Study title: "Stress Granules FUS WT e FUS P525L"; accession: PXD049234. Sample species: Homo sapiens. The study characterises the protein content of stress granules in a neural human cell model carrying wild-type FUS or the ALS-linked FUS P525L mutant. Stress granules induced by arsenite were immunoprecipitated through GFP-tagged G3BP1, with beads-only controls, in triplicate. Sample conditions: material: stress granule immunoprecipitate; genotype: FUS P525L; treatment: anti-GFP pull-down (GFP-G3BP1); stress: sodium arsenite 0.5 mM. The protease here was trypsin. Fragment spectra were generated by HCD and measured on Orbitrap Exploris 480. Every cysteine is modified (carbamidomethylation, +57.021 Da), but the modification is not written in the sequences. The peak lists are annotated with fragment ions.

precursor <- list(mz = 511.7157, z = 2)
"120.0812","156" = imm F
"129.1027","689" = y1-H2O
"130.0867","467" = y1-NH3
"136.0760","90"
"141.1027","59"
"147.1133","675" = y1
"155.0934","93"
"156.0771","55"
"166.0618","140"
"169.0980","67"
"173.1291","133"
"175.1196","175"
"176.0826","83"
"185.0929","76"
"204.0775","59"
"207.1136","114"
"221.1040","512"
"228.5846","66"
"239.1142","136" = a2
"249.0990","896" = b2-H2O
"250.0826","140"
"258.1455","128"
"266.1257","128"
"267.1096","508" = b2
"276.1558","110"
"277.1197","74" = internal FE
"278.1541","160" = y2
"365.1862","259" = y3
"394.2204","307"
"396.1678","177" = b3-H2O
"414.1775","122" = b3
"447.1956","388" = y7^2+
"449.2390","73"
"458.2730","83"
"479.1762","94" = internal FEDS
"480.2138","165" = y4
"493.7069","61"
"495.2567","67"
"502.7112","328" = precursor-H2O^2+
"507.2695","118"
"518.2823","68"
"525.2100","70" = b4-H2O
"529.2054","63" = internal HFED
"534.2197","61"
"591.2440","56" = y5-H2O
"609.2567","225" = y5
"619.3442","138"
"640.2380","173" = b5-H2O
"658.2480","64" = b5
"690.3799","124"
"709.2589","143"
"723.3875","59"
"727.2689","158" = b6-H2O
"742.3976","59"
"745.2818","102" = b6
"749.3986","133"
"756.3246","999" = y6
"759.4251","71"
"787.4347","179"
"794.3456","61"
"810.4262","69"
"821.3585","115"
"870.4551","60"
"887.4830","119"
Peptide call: EHFEDSMK
Posterior probability: 99%
Other contenders: none found
PTMs: none
Backbone bonds with an ion: 7 of 7
Species: Homo sapiens
Order not shown by the fragments: none
Likely also present: FSPAGLHHR (2+), giving y1 175.1196, y3 449.2390, y5 619.3442, y6 690.3799, y7 787.4347